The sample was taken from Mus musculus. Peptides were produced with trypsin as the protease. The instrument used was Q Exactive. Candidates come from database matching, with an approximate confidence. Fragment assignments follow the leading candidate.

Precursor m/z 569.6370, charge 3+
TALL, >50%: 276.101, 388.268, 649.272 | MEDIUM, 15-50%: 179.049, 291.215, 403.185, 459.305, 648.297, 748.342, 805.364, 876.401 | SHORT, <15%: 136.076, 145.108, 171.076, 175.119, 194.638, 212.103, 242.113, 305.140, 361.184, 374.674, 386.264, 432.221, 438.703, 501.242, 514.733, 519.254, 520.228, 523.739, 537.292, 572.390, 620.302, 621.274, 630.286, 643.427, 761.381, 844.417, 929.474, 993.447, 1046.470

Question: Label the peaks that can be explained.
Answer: 291.215 y1 +K[iTRAQ4plex] | 388.268 y2 +P | 194.638 y2++ | 459.305 y3 +A | 572.390 y4 +L | 643.427 y5 +A | 305.140 b1 +[iTRAQ4plex]-C[Carbamidomethyl] | 520.228 b4 +TGG | 649.272 b5 +E | 748.342 b6 +V | 805.364 b7 +G | 876.401 b8 +A | 1046.470 b10-H2O | 145.108 cleaved tag

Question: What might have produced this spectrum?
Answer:
1. [iTRAQ4plex]-C[Carbamidomethyl]TGGEVGATSALAPK[iTRAQ4plex] (0.99)

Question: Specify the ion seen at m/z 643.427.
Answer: What appears at m/z 643.427 is y5, namely the last 5 residues (ALAPK), charge 1+.

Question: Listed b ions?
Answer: b1, b4, b5, b6, b7 and b8.

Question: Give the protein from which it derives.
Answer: Large ribosomal subunit protein uL11 (Rpl12, P35979), residues 17 to 31.